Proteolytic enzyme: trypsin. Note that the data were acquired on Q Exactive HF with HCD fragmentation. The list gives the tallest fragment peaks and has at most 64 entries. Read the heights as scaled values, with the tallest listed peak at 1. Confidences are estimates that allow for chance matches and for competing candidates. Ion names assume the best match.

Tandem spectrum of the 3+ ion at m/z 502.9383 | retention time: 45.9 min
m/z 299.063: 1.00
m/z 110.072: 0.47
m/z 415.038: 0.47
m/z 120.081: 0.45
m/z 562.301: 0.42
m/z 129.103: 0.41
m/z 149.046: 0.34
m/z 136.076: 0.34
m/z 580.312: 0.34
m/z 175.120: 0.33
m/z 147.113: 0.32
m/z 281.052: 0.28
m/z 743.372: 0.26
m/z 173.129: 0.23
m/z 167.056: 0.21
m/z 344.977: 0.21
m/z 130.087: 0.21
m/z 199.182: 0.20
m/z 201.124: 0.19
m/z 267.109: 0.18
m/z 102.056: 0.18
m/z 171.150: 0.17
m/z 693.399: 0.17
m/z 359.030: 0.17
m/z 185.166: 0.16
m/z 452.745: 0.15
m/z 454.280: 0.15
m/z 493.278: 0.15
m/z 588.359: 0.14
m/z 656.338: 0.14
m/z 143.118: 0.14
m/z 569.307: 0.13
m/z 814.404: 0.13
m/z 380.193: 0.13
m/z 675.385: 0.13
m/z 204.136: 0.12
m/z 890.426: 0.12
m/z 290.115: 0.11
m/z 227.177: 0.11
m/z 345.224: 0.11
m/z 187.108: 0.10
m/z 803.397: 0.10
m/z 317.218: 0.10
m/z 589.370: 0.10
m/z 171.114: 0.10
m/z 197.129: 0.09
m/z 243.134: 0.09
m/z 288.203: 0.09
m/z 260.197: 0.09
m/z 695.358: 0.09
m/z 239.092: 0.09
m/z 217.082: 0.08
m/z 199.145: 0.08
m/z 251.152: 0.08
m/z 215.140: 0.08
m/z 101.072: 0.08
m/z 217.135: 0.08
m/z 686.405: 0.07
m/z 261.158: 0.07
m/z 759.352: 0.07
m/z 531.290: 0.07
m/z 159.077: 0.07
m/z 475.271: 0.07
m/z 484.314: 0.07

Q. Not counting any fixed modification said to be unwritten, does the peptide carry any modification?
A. Yes. Reportable: deamidation on N10.

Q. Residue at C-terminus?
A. K = lysine.

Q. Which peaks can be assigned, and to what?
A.
imm E	102.06
imm H	110.07
y1-H2O	129.10
y1-NH3	130.09
y1	147.11
y2-NH3	187.11
y2	204.14
b2	267.11
y3	317.22
b3	380.19
y4	454.28
b4-H2O	475.27
b4	493.28
b5-H2O	562.30
y5	569.31
b5	580.31
y6	656.34
b6-H2O	675.39
b6	693.40
y7	743.37
y8	814.40

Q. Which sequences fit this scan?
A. {"HELLSLASSN(deam)HLGK": 0.99}

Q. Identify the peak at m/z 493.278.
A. Ion: b4. m/z: 493.278. Corresponds to the first 4 residues (HELL), charge 1+.